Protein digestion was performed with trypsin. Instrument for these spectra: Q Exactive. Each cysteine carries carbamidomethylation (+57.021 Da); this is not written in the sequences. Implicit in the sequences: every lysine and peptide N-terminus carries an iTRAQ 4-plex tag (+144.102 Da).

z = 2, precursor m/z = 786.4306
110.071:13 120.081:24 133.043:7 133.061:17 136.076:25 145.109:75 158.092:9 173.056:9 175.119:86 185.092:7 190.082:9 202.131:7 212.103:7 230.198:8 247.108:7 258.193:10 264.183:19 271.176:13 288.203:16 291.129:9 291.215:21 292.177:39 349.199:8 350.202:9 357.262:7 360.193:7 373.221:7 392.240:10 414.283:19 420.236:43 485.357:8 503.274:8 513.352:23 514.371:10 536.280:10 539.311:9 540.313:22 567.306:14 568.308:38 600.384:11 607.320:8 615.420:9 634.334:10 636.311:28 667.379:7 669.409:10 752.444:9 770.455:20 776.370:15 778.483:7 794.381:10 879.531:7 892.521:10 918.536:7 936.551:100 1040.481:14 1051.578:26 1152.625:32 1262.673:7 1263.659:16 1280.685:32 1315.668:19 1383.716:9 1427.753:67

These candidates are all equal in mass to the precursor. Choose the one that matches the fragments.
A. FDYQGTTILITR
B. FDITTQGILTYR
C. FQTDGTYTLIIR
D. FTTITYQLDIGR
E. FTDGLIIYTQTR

The peptide is FQTDGTYTLIIR (C).

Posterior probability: 0.99
Peaks accounted for:
120.081: Imm-F
136.076: Imm-Y
145.109: intact tag
158.092: y1-NH3
173.056: DG internal
175.119: y1
264.183: a1
271.176: y2-NH3
288.203: y2
292.177: b1
392.240: a2
420.236: b2
503.274: b3-H2O
514.371: y4
568.308: y10-NH3++
615.420: y5
636.311: b4
776.370: b6-H2O
778.483: y6
794.381: b6
879.531: y7
918.536: y8-H2O
936.551: y8
1040.481: b8-H2O
1051.578: y9
1152.625: y10
1262.673: y11-H2O
1263.659: y11-NH3
1280.685: y11